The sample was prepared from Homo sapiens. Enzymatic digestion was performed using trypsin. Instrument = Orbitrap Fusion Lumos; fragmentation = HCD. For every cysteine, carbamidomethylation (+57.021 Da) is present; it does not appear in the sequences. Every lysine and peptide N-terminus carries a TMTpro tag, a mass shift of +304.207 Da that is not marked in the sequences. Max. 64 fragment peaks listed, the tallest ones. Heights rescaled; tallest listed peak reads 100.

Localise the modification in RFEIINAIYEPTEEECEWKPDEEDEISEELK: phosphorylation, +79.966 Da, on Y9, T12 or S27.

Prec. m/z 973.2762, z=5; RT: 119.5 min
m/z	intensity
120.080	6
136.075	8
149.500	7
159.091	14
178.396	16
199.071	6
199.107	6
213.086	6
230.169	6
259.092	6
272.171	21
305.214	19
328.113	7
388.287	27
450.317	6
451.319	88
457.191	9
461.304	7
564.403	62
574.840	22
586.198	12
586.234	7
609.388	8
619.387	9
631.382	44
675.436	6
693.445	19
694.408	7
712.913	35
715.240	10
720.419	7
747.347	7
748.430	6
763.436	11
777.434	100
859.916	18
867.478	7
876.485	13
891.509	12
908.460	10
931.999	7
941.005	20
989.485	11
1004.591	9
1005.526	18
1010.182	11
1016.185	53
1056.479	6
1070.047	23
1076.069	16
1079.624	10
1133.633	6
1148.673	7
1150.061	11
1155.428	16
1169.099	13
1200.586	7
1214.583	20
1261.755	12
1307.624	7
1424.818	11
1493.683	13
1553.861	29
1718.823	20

Localization to S27 is in line with b19(3+) at 1016.185, b15(2+) at 1070.047 and b17(2+) at 1214.583; localization to T12 is not. b9(2+) at 712.913, b10(2+) at 777.434 and b19(3+) at 1016.185 can be explained by S27 but not by Y9. S27 carries the modification: RFEIINAIYEPTEEECEWKPDEEDEIS[Phospho]EELK.

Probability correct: 0.99
Interpreted peaks: y1 451.319; y2 564.403; y3 693.445; y5 989.485; b7 1148.673; b7(2+) 574.840; b8 1261.755; b8(2+) 631.382; b9 1424.818; b9(2+) 712.913; b10 1553.861; b10(2+) 777.434; b12(2+) 876.485; b13(2+) 941.005; b14(2+) 1005.526; b15(2+) 1070.047; b16(2+) 1150.061; b17(2+) 1214.583; b18(2+) 1307.624; b19(3+) 1016.185; y3-18 675.436; y5-98 891.509; y6-98 1004.591; y7-98 1133.633; y12-98 1718.823; y12-98(2+) 859.916; y13-98(2+) 1076.069; y14-98(2+) 1169.099; b12-18(2+) 867.478; b13-18(2+) 931.999; internal-PT 199.107; internal-PD 213.086; internal-EE 259.092; internal-EPTE 457.191; internal-PDEED 586.198; internal-PTEEE 586.234; internal-WK 619.387; internal-PDEEDE 715.240; internal-EWK 748.430; internal-CEWK 908.460; immonium F 120.080; immonium Y 136.075; immonium W 159.091; cleaved tag 305.214